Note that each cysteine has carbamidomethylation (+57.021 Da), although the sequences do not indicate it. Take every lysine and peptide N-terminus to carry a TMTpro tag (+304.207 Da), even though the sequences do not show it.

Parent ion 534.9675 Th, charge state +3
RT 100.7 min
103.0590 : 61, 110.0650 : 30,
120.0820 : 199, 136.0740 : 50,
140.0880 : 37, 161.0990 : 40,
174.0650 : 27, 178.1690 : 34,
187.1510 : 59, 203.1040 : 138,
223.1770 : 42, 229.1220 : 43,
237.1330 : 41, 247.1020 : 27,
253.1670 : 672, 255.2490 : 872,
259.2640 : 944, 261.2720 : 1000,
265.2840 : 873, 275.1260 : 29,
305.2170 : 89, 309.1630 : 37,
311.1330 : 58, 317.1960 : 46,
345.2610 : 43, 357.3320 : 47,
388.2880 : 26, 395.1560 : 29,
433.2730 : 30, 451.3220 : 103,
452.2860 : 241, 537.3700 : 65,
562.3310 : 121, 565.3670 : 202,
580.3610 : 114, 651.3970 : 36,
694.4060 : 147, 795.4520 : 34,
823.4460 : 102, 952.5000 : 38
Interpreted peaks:
451.3220 y1
580.3610 y2
651.3970 y3
452.2860 b1
565.3670 b2
694.4060 b3
823.4460 b4
952.5000 b5
317.1960 y3-H2O 2+
537.3700 a2
795.4520 a4
120.0820 imm. F
Sequence: FLEEEAEK 99%
Modified residues: only the fixed ones | Molecular formula: C60[13C]14H117N11[15N]4O23 | Monoisotopic mass: 1601.8798 Da | Precursor error: +0.6 ppm | Explained intensity: 19% | Backbone bonds with an ion: 7 of 7 | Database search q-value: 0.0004

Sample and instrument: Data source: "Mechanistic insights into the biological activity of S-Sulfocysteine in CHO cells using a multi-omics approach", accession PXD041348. Sample origin: Cricetulus griseus. Experimental condition: run type: fraction series; strain: CHO-K1 GS; material: cells; extract: tryptic peptides, high pH reversed-phase fraction; fraction: fraction 1. Enzyme used for proteolysis: trypsin. Instrument of acquisition: timsTOF Pro.